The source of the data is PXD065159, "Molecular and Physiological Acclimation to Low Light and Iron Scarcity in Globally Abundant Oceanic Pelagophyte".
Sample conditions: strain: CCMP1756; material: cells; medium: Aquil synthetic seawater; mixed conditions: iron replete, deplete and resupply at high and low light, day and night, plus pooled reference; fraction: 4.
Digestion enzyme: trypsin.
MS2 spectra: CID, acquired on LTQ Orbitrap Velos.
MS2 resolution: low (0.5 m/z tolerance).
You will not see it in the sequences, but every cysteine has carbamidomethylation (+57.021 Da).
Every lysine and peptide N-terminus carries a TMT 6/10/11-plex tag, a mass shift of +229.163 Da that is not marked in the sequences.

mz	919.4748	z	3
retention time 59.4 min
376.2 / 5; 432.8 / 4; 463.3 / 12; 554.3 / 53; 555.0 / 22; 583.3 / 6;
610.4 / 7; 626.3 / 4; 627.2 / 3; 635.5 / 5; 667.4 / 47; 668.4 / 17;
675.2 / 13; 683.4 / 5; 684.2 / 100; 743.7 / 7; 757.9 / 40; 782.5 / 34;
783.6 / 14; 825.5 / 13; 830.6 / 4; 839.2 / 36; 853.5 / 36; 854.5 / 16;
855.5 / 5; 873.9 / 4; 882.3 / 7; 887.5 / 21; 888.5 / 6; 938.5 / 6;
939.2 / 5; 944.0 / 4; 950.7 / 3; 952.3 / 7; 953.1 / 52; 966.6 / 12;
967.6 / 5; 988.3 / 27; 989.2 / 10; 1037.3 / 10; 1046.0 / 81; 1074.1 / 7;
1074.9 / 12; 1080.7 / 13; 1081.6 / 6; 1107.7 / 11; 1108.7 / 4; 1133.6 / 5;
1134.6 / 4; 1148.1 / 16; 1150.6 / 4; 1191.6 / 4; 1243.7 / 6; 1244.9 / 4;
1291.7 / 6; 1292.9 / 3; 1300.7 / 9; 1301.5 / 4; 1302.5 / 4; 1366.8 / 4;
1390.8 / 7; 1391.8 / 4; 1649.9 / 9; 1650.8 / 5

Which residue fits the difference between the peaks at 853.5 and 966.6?
The residue matching the gap of 113.1 is leucine or isoleucine (L/I), residue mass 113.1.

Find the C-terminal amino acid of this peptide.
K = lysine.

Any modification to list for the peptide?
No.

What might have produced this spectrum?
KYNQDGSDFYNLADGFSK
Confidence in the match: 0.99

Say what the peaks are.
463.3 -> y_2; 610.4 -> y_3; 667.4 -> y_4; 782.5 -> y_5; 853.5 -> y_6; 966.6 -> y_7; 1080.7 -> y_8; 1243.7 -> y_9; 1390.8 -> y_10; 1649.9 -> y_13; 825.5 -> y_13^2+; 432.8 -> b_3^2+; 1107.7 -> b_5; 554.3 -> b_5^2+; 626.3 -> b_7^2+; 1366.8 -> b_8; 684.2 -> b_8^2+; 839.2 -> b_10^2+; 988.3 -> b_13^2+; 1074.1 -> b_15^2+; 668.4 -> y_4 iso1; 783.6 -> y_5 iso1; 854.5 -> y_6 iso1; 967.6 -> y_7 iso1; 1081.6 -> y_8 iso1; 1108.7 -> b_5 iso1; 1391.8 -> y_10 iso1; 1650.8 -> y_13 iso1

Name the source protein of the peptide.
Bromo domain-containing protein (PECAL_1P34980, A0A8J2WSU6), residues 81 to 98; number of other genes with the same peptide: 1.

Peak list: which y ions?
y2, y3, y4, y5, y6, y7, y8, y9, y10 and y13.

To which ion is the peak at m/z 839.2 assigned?
The peak at m/z 839.2 comes from b_10^2+, that is, the first 10 residues (KYNQDGSDFY), charge 2+.

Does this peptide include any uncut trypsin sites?
Yes, 1: after K1.